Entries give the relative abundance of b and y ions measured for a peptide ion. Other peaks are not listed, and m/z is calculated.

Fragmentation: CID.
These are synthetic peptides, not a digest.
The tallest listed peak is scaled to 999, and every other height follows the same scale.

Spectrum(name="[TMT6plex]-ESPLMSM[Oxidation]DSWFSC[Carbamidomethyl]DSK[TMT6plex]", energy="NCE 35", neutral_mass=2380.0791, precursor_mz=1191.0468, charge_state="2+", mzs=[446.245, 463.308, 656.382, 787.422, 825.397, 874.454, 972.466, 1136.516, 1245.577, 1360.604, 1594.672, 1918.786], intensities=[91, 545, 182, 182, 182, 91, 272, 454, 999, 91, 91, 182], label=["b2", "y2", "b4", "b5", "y5", "b6", "y6", "b8", "y8", "y9", "y11", "b14"])

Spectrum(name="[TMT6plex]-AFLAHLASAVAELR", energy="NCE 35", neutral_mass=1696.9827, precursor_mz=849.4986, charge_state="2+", mzs=[288.203, 301.207, 417.246, 448.276, 465.274, 477.292, 488.283, 520.808, 533.804, 556.327, 561.360, 569.322, 587.351, 605.861, 625.864, 632.397, 641.379, 658.388, 699.399, 705.901, 745.420, 762.443, 769.456, 816.457, 882.540, 929.541, 953.577, 1040.609, 1066.600, 1111.646, 1137.637, 1210.715, 1250.722, 1281.752, 1397.790, 1410.794, 1523.878], intensities=[240, 240, 20, 500, 10, 150, 80, 60, 160, 100, 679, 30, 100, 310, 10, 819, 130, 130, 90, 210, 380, 100, 599, 999, 380, 559, 250, 70, 939, 90, 729, 120, 280, 70, 250, 280, 90], label=["y2", "b1", "y3", "b2", "y9^2+", "b7^2+", "y4", "b8^2+", "y10^2+", "b9^2+", "b3", "y11^2+", "y5", "b10^2+", "y12^2+", "b4", "b11^2+", "y6", "y13^2+", "b12^2+", "y7", "b13^2+", "b5", "y8", "b6", "y9", "b7", "b8", "y10", "b9", "y11", "b10", "y12", "b11", "y13", "b12", "b13"])

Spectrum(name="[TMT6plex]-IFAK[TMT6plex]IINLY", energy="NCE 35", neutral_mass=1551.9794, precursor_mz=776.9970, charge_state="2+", mzs=[295.165, 343.254, 409.208, 459.812, 490.323, 516.354, 522.292, 532.339, 561.360, 572.897, 605.873, 629.918, 635.376, 686.460, 918.618, 992.634, 1031.702, 1063.671, 1144.786, 1210.740], intensities=[10, 90, 10, 140, 899, 260, 20, 20, 170, 310, 20, 999, 20, 879, 50, 50, 60, 130, 40, 120], label=["y2", "b1", "y3", "b4^2+", "b2", "b5^2+", "y4", "y7^2+", "b3", "b6^2+", "y8^2+", "b7^2+", "y5", "b8^2+", "b4", "y6", "b5", "y7", "b6", "y8"])